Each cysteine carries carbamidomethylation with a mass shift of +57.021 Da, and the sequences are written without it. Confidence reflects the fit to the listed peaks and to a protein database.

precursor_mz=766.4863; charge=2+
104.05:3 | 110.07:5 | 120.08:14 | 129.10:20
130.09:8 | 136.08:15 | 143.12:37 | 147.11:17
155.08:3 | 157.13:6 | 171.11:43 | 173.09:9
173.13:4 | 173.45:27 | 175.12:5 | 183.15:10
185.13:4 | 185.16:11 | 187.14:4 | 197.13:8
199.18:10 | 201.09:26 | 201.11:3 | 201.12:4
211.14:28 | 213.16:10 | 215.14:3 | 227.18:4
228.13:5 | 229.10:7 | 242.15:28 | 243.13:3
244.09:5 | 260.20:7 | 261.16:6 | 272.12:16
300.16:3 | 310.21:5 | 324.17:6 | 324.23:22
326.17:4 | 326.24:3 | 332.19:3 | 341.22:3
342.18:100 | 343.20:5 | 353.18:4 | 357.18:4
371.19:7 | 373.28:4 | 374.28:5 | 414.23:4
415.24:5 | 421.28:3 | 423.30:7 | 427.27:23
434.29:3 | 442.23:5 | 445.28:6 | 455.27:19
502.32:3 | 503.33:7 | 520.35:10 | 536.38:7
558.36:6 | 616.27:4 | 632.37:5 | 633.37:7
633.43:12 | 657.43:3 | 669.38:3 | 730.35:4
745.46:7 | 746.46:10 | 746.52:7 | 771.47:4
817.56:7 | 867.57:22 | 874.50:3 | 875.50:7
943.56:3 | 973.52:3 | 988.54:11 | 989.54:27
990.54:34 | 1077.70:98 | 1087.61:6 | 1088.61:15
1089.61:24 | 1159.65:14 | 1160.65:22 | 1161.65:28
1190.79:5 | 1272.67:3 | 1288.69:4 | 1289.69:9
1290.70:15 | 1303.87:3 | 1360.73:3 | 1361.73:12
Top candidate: MPLIPLPLVIIAGGK
Confidence in the match: 0.99
Modified residues: none; Chemical formula: C74H130N16O16S; Calculated monoisotopic mass: 1530.9571 Da; Mass error: +0.6 ppm; Backbone bonds with an ion: 10 of 14; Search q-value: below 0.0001; Species: Sulfurospirillum multivorans; Stretches of unproven order: M1-P2, P5-L6, P7-L8
Fragment annotation: [(104.05, "imm M"), (129.10, "y1-18"), (130.09, "y1-17"), (147.11, "y1"), (201.11, "a2"), (229.10, "b2"), (242.15, "internal-IAG"), (261.16, "y3"), (310.21, "internal-PLV"), (324.17, "b3-18"), (324.23, "internal-PLI"), (326.24, "internal-LVI"), (332.19, "y4"), (342.18, "b3"), (421.28, "internal-PLIP"), (423.30, "internal-LPLV"), (427.27, "a4"), (434.29, "y9^2"), (445.28, "y5"), (455.27, "b4"), (520.35, "internal-PLPLV"), (536.38, "internal-PLVII"), (558.36, "y6"), (633.43, "internal-PLPLVI"), (657.43, "y7"), (867.57, "y9"), (1077.70, "y11"), (1190.79, "y12"), (1303.87, "y13")]

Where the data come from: Organisms in this study: Sulfurospirillum multivorans and Sulfurospirillum cavolei NBRC 109482. The sample: material: cells; extract: crude extract, short SDS gel cleanup. Cleaved with trypsin. These are HCD spectra acquired on Orbitrap Fusion.